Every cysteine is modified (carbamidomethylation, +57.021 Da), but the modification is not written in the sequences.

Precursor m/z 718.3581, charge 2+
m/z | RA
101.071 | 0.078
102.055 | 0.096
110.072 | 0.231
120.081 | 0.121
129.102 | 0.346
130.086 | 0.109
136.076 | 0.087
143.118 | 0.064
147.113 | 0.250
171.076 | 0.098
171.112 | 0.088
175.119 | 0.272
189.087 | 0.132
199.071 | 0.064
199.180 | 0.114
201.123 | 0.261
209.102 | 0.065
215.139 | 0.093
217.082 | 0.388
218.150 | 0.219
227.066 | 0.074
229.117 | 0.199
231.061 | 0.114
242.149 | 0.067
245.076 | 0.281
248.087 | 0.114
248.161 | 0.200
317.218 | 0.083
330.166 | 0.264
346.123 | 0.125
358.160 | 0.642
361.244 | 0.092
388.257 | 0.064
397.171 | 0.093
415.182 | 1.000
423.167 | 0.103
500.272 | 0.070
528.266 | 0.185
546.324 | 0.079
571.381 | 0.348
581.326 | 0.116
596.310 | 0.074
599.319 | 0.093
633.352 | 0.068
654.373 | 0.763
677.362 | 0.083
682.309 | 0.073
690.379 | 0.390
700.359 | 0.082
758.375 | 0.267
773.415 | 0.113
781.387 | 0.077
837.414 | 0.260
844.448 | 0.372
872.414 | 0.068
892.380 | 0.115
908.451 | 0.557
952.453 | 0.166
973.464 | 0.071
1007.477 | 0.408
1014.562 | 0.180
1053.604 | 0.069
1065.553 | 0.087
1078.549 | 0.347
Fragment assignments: imm. E at 102.06 | y1-H2O at 129.10 | y1-NH3 at 130.09 | int. IG-CO at 143.12 | y1 at 147.11 | int. IG at 171.11 | y2-NH3 at 201.12 | a2 at 217.08 | y2 at 218.15 | b2-H2O at 227.07 | int. GIA at 242.15 | b2 at 245.08 | y3 at 317.22 | a3 at 330.17 | b3 at 358.16 | y4 at 388.26 | b4-H2O at 397.17 | b4 at 415.18 | a5 at 500.27 | b5 at 528.27 | y6 at 546.32 | y7 at 633.35 | y8 at 690.38 | y9-CH4SO at 773.42 | y9 at 837.41 | y10-CH4SO at 844.45 | y10 at 908.45 | y12-CH4SO at 1014.56 | y12 at 1078.55
Likeliest peptide: [+27.9949]-SEIGIAM[+15.9949]GSGTAVAK (prob. 0.75); else S[+27.9949]EIGIAM[+15.9949]GSGTAVAK (prob. 0.10)
Protein: Sarcoplasmic/endoplasmic reticulum calcium ATPase 2 (Atp2a2, O55143); Protein's organism: Mus musculus

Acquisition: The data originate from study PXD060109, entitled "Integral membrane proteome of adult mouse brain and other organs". The sample comes from Mus musculus. The sample: genotype: wild type; material: heart; extract: integral membrane fraction (carbonate-extracted); time: adult. Digestion protease: trypsin.